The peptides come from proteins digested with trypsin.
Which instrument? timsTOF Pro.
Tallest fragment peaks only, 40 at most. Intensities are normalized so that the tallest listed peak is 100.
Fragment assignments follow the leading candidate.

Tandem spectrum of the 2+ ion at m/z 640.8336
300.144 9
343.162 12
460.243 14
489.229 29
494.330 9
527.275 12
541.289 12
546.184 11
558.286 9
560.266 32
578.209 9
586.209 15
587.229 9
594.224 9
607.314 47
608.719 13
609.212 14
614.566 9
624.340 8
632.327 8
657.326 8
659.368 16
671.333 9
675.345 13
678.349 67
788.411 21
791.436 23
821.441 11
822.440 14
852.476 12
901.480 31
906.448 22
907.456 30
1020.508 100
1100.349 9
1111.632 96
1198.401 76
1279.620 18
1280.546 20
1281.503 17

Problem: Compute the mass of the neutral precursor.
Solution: 1279.653 Da [(m/z − 1.00728) × 2].

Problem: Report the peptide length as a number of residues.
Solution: Length: 11 residues.

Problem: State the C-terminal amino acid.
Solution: Arginine (R)

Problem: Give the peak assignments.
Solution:
m/z 460.243: y4
m/z 558.286: y10-H2O 2+
m/z 607.314: y5
m/z 632.327: p-NH3 2+
m/z 657.326: b6-NH3
m/z 678.349: y6
m/z 791.436: y7
m/z 906.448: y8
m/z 1020.508: y9

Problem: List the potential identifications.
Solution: FLNDLAFIN[Deamidated]GR [highly likely]

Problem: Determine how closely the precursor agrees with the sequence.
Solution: Computed m/z 640.8353, giving -2.7 ppm error.

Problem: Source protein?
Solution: Putative ATP/GTP-binding protein (Amuc_0066, B2ULC2), residues 138 to 148.